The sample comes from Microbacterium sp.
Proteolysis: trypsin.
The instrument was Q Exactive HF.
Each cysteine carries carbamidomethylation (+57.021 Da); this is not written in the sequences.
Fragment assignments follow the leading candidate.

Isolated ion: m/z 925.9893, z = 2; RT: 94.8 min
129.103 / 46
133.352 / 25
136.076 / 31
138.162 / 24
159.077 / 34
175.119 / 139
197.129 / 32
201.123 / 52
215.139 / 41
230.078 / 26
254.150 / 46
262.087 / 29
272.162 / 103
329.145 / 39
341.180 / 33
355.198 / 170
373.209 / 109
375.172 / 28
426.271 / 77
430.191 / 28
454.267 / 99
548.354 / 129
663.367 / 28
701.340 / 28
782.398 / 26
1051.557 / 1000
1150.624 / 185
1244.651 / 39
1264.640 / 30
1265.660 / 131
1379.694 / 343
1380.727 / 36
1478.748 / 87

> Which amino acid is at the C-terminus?
Arginine, written R.

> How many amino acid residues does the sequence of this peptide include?
16 residues long.

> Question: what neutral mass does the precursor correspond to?
A neutral mass of 1849.964 Da follows from (m/z − 1.00728) × 2.

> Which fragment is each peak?
175.119 [y1]; 548.354 [y4]; 1051.557 [y8]; 1150.624 [y9]; 1265.660 [y10]; 1379.694 [y11]; 1478.748 [y12]; 159.077 [b2]; 272.162 [b3]; 373.209 [b4]; 701.340 [b7]; 254.150 [b3-H2O]; 355.198 [b4-H2O]; 454.267 [b5-H2O]; 782.398 [b8-H2O]; 197.129 [int. VP]; 201.123 [int. TV]; 215.139 [int. LT]; 230.078 [int. ND]; 329.145 [int. VND]; 430.191 [int. TVND]; 136.076 [immonium Y]

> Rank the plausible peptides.
1) TGLTVNDVPQYDLFIR (confidence 99%)

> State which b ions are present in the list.
b2, b3, b4 and b7.